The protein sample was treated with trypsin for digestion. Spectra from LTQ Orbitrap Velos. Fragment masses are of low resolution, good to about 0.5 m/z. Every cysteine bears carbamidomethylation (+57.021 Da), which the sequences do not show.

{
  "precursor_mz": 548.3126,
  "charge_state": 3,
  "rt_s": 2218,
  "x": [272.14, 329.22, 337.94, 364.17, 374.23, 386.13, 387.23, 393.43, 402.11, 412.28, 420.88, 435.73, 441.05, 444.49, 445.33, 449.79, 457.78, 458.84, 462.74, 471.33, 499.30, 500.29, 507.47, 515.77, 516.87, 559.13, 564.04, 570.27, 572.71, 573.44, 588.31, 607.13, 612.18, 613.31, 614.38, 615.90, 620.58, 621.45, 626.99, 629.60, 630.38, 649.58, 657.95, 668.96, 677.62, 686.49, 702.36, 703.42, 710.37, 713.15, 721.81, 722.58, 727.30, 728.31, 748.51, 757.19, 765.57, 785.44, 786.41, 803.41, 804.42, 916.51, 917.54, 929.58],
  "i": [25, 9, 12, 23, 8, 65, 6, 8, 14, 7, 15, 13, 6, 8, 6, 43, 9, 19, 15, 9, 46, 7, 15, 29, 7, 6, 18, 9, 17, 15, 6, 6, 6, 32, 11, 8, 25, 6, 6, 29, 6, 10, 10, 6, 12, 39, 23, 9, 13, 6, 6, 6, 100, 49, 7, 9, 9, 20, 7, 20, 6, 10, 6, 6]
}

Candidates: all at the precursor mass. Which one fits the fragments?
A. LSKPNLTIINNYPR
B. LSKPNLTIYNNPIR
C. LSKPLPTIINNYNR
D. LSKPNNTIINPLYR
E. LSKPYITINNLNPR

LSKPYITINNLNPR, choice E. Ion types: b and y; matched: 8 for A, 10 for B, 5 for C, 6 for D and 21 for E.

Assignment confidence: very strong
Ions assigned:
272.14  y2
386.13  y3
499.30  y4
613.31  y5
727.30  y6
364.17  y6^2
420.88  y7^2
471.33  y8^2
657.95  y11^2
721.81  y12^2
765.57  y13^2
329.22  b3
702.36  b6
803.41  b7
402.11  b7^2
916.51  b8
458.84  b8^2
515.77  b9^2
572.71  b10^2
629.60  b11^2
686.49  b12^2
785.44  b7-H2O
449.79  b8-H2O^2
387.23  y3 isotope
500.29  y4 isotope
614.38  y5 isotope
703.42  b6 isotope
728.31  y6 isotope
804.42  b7 isotope
917.54  b8 isotope